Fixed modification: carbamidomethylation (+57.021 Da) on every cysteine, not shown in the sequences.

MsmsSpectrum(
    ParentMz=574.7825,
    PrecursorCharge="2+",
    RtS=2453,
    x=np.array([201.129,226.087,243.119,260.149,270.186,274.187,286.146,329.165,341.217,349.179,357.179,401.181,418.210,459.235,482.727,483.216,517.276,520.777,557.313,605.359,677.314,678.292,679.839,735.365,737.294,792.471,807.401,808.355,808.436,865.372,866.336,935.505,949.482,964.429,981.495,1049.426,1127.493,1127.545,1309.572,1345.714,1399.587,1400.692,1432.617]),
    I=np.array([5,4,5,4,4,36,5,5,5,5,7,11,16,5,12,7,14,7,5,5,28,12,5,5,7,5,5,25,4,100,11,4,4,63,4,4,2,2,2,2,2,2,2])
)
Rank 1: ALVGMCVNER - confident, 99%
Theoretical neutral mass: 1147.5478 Da | Bond coverage: 6 of 9 | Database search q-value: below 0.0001 | Residues whose order the peaks leave open: A1-L2, N8-R10
Peaks accounted for:
m/z 418.210: y3 +NER
m/z 517.276: y4 +V
m/z 677.314: y5 +C
m/z 808.355: y6 +M
m/z 865.372: y7 +G
m/z 964.429: y8 +V
m/z 482.727: y8²⁺
m/z 341.217: b4
m/z 401.181: y3-NH3
m/z 270.186: internal-LVG

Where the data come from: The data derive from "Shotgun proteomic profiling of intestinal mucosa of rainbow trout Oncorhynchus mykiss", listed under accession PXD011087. Sample from Oncorhynchus mykiss. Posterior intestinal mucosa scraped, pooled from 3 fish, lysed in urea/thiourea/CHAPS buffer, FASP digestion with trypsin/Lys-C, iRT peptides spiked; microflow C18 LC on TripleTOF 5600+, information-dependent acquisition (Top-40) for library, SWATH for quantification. Conditions of this sample: material: posterior intestinal mucosa; treatment: mock exposure (sterile tryptic soya broth); time: 3 days post exposure; extract: FASP tryptic digest. Digestion was done with trypsin. Which instrument? TripleTOF 5600.